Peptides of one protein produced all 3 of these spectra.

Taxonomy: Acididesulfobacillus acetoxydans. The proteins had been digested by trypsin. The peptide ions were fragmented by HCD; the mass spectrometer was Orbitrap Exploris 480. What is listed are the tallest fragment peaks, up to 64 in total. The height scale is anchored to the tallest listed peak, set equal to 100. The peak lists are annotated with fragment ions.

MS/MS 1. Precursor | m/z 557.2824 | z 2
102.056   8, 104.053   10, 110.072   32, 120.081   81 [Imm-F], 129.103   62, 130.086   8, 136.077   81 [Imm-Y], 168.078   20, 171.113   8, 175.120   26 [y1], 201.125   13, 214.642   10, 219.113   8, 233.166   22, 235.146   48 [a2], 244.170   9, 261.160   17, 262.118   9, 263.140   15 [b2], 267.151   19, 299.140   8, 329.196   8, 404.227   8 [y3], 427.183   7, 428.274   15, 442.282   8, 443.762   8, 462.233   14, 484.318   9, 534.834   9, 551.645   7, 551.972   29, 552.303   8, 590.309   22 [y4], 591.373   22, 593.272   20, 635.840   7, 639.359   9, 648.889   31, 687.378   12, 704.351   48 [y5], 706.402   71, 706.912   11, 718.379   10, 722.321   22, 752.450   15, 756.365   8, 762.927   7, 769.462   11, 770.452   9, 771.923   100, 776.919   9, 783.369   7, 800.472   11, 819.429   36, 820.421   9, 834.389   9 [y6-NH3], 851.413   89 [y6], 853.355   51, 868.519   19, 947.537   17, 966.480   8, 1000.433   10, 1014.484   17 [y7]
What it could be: {"VYFNWQTR": 0.99}

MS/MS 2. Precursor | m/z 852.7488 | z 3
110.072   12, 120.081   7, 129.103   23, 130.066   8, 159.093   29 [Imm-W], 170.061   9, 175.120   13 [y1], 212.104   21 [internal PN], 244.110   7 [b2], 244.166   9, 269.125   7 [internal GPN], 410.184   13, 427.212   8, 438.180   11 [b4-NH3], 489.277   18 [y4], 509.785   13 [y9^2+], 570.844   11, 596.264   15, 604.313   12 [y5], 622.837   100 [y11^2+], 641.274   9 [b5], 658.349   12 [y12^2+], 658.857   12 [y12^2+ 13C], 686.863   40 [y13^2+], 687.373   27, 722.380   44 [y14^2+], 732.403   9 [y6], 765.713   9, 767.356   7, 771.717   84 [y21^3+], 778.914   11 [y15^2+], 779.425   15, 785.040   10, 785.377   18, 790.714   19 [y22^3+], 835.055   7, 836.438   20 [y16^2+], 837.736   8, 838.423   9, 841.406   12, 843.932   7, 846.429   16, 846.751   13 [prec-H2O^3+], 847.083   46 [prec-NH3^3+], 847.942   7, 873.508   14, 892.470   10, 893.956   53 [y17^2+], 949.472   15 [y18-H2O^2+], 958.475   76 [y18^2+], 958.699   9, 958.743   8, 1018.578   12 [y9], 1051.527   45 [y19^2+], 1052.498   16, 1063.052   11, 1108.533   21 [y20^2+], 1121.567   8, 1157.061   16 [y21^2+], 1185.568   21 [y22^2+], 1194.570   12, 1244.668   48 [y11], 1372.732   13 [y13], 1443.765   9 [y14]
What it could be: {"WGPNWEDDLAGAPETGKKDSNLR": 0.99}

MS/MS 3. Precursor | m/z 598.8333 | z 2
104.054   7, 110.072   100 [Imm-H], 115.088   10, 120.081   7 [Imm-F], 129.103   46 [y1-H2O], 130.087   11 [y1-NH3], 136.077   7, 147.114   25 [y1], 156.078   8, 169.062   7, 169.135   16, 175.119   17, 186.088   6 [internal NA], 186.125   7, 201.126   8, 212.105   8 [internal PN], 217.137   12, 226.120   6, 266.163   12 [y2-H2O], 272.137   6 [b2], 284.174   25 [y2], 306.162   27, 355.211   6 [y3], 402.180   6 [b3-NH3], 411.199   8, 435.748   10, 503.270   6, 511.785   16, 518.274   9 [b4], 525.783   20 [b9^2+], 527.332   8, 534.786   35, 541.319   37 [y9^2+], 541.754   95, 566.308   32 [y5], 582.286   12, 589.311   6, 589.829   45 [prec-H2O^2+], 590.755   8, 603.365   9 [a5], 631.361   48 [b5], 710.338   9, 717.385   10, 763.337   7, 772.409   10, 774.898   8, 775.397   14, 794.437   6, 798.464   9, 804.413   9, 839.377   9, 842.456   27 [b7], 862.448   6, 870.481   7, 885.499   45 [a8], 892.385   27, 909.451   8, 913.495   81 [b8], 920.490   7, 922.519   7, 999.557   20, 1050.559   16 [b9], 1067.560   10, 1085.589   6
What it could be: {"DRFVIPNAHK": 0.99}
Probably mixed in: DSREQFEMR, charge 2, m/z 599.27; its peaks: 175.119 (y1); 306.162 (y2); 710.338 (y5); 763.337 (b6); 839.377 (y6); 892.385 (b7)

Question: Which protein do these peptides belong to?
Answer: Nitrate reductase (DEACI_1356, A0A8S0VWC2).

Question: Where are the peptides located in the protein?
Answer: WGPNWEDDLAGAPETGKKDSNLR (138-160), VYFNWQTR (230-237), DRFVIPNAHK (454-463).

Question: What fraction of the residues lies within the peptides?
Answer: Residue count: 41 covered of 481 total (9%).